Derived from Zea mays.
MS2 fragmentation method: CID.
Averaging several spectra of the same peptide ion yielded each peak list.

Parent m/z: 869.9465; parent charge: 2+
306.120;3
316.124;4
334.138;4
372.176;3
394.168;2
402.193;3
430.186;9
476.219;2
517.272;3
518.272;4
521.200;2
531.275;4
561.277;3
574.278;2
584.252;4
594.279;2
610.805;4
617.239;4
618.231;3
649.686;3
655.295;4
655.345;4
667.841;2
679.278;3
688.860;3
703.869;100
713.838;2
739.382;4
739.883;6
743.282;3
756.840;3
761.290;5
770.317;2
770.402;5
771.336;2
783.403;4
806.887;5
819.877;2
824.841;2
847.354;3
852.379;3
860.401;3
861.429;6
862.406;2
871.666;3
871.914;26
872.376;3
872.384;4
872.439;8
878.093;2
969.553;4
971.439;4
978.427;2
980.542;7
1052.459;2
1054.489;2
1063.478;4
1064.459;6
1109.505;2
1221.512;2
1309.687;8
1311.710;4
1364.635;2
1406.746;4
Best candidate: SSSAPPGADPQILLEEK
Chance of being right: 90%
Other candidates: none
Formula: C75H123N19O28
Residues the ladder does not order: P6-G7, P10-L13, L14-K17
Labelled peaks:
- 372.176: LEE internal
- 402.193: a5
- 430.186: b5
- 518.272: y4
- 584.252: b7
- 655.295: b8
- 655.345: y12^2+
- 703.869: y13^2+
- 739.382: y14^2+
- 739.883: y14^2+ isotope
- 770.317: b9
- 861.429: prec-NH3^2+
- 969.553: y8
- 978.427: b11-NH3
- 1309.687: y12
- 1406.746: y13